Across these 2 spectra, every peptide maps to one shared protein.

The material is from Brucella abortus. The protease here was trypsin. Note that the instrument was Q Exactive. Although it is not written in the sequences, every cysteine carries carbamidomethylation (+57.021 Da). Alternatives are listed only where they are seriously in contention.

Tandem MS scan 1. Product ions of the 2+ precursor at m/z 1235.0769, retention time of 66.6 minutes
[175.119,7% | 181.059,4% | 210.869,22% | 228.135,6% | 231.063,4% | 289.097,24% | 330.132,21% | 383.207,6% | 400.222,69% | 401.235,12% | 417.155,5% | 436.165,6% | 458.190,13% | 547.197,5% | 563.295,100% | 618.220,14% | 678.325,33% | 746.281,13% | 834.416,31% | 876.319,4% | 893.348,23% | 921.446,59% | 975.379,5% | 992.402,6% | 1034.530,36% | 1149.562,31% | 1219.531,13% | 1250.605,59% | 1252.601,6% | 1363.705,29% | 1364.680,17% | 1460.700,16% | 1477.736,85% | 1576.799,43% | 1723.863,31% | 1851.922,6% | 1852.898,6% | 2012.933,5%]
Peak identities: 563.30: y4; 1477.74: y13; 921.45: y8; 1250.61: y11; 1576.80: y14; 1034.53: y9; 678.33: y5; 1723.86: y15; 834.42: y7; 1149.56: y10; 1363.71: y12; 289.10: QC internal; 893.35: b7; 330.13: b3; 1460.70: y13-NH3; 618.22: b5; 458.19: b4; 1219.53: b10; 746.28: b6; 175.12: y1; 228.14: VQ internal; 436.17: CQF internal; 383.21: y3-NH3; 1851.92: y16; 417.16: QCQ internal; 975.38: b8-NH3; 231.06: b2; 876.32: b7-NH3
Suggested sequence: DDVQCQFVNLTDISGVDYPQR - 0.99

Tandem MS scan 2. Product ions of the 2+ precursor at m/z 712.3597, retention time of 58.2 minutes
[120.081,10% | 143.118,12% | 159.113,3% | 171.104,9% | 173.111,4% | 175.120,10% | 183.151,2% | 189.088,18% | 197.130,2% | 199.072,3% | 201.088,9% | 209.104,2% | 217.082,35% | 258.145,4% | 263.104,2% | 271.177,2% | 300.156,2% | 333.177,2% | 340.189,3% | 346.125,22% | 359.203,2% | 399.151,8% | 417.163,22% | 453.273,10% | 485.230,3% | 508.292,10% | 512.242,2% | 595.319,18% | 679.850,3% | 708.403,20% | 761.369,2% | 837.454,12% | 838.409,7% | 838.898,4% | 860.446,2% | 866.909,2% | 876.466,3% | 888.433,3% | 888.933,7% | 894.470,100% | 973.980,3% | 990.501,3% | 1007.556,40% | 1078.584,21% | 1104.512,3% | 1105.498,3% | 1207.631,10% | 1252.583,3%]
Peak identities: 894.47: y8; 1007.56: y9; 217.08: b2; 346.13: b3; 417.16: b4; 1078.58: y10; 708.40: y6; 189.09: a2; 595.32: y5; 837.45: y7; 508.29: y4; 1207.63: y11; 175.12: y1; 201.09: EA internal; 399.15: b4-H2O; 258.15: LSG internal; 199.07: b2-H2O; 876.47: y8-H2O; 300.16: LGE internal; 271.18: y2-NH3; 512.24: b5-H2O
Suggested sequence: SEEALGELSGYIR - 0.99

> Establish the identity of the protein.
NADH-quinone oxidoreductase subunit C (nuoC, Q57DU9).

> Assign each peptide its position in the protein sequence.
SEEALGELSGYIR (2-14), DDVQCQFVNLTDISGVDYPQR (49-69).

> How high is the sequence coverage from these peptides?
34 of 202 residues covered (17%).